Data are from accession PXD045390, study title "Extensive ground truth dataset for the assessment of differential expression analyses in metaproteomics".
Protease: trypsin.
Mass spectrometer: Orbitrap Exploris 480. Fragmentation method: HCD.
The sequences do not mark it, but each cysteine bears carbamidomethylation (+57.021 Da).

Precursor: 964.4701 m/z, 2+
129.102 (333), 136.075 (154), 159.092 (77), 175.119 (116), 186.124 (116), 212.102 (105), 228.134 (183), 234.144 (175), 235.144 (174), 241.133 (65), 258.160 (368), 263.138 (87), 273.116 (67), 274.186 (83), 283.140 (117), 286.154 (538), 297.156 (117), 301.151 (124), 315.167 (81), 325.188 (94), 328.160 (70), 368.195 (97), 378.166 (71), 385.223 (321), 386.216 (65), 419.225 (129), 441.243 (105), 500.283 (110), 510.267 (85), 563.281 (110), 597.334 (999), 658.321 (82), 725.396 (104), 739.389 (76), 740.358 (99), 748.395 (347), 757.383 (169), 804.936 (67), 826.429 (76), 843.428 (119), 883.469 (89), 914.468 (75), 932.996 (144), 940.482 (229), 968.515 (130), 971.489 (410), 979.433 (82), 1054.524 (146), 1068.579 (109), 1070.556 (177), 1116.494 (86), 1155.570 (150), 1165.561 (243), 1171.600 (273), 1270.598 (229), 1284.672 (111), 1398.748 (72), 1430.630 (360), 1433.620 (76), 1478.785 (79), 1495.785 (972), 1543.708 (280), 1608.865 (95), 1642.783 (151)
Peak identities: {"W immonium": 159.092, "y1": 175.119, "a2": 258.160, "int(TNG)": 273.116, "y2": 274.186, "b2": 286.154, "b3": 385.223, "y4": 500.283, "y5": 597.334, "y6": 725.396, "y8": 883.469, "y9": 940.482, "y10": 1054.524, "y11": 1155.570, "y12": 1270.598, "y13": 1430.630, "y14": 1543.708, "y15": 1642.783}
Candidate peptides:
1) WVVLCDTNGGTQPPEVR - 99%
Modified residues: only the fixed ones; Formula: C83H130N24O27S; Theoretical neutral mass: 1926.9258 Da; Backbone bonds with an ion: 13 of 16; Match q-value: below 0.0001
Probable second peptide in the scan: INSASANVTVAGAGALPNLTVGASHTVSGQK [z=3] - b2 228.134, b3 315.167, y4 419.225, b8 757.383, y8 843.428, y9 914.468, y10 971.489, y11 1070.556, y12 1171.600, y15 1495.785, y16 1608.865